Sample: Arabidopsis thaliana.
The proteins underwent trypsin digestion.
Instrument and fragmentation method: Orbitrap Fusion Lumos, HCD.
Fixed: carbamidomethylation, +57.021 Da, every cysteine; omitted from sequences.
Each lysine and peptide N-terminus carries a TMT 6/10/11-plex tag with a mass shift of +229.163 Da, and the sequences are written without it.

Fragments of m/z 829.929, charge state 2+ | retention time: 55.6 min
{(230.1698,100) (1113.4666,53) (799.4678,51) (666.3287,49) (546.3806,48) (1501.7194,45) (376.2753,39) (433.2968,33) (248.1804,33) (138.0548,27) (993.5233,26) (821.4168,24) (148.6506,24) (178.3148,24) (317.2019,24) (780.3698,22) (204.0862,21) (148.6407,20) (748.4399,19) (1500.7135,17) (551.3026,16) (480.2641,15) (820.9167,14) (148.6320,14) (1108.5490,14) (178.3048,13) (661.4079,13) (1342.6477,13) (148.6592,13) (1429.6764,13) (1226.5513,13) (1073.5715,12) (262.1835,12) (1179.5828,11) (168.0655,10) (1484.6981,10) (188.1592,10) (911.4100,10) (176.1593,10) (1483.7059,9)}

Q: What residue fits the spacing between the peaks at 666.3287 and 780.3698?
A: Observed 114.0411, residue mass 114.0429, matched to asparagine (N).

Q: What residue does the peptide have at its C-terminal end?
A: Lysine (K).

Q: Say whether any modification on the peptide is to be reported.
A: Negative.

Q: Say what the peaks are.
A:
376.28,y(1)+ +K
433.30,y(2)+ +G
546.38,y(3)+ +I
661.41,y(4)+ +D
748.44,y(5)+ +S
993.52,y(7)+ +NM
1108.55,y(8)+ +D
1179.58,y(9)+ +A
1342.65,y(10)+ +Y
317.20,b(1)+ +S
480.26,b(2)+ +Y
551.30,b(3)+ +A
666.33,b(4)+ +D
780.37,b(5)+ +N
911.41,b(6)+ +M
1113.47,b(8)+ +SD
1226.55,b(9)+ +I
820.92,precursor-H2O++
821.42,precursor-NH3++
230.17,cleaved tag

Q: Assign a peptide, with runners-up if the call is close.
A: SYADNMSDIGK
Probability correct: 0.99
Next best: none found

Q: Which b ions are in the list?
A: b1, b2, b3, b4, b5, b6, b8 and b9.

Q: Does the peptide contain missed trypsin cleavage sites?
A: Missed sites: 0.

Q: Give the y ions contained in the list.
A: y1, y2, y3, y4, y5, y7, y8, y9 and y10.

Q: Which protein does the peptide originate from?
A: Protein RRC1 (RRC1, Q9C5J3), residues 603 to 613 (shared; other genes: 1).